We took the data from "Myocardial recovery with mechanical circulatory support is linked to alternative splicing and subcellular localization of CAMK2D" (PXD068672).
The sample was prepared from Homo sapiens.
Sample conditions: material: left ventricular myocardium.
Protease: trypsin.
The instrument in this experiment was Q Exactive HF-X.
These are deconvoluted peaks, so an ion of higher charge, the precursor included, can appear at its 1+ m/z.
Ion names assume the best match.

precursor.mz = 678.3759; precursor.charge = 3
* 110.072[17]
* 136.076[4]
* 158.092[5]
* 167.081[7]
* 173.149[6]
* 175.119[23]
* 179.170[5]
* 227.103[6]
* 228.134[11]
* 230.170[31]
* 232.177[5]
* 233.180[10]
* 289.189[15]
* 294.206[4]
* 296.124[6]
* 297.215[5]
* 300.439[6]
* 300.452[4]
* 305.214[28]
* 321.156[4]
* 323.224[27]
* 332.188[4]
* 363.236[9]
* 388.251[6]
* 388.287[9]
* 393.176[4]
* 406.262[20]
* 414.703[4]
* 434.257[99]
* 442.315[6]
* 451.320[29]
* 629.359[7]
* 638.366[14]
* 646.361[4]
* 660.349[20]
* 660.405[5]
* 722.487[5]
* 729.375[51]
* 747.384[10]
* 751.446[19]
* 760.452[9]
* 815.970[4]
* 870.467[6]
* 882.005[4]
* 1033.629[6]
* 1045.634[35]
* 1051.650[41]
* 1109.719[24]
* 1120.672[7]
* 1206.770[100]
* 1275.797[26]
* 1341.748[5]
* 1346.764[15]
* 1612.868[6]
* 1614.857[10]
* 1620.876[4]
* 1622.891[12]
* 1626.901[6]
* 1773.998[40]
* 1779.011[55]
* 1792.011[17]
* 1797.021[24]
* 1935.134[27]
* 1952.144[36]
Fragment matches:
y1 +K[TMTpro]: 451.320
y2(2+) +K[TMTpro]: 442.315
y4 +PE: 1109.719
y5 +P: 1206.770
b1 +[TMTpro]-E: 434.257
b3 +PE: 660.349
y6-H3PO4: 1275.797
y8-H3PO4(2+): 751.446
b4-H3PO4: 729.375
a1: 406.262
intact tag: 305.214
Rank 1: [TMTpro]-EPES[Phospho]PPEK[TMTpro]K[TMTpro] 0.99
Mods: a TMTpro tag on the N-terminus, phosphorylation on S4, a TMTpro tag on K8 and a TMTpro tag on K9 | Calculated monoisotopic mass: 2032.1064 Da | Intensity explained: 39% | Backbone bonds with an ion: 6 of 8 | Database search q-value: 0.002 | Organism: Homo sapiens | Observed mass: 2032.106 Da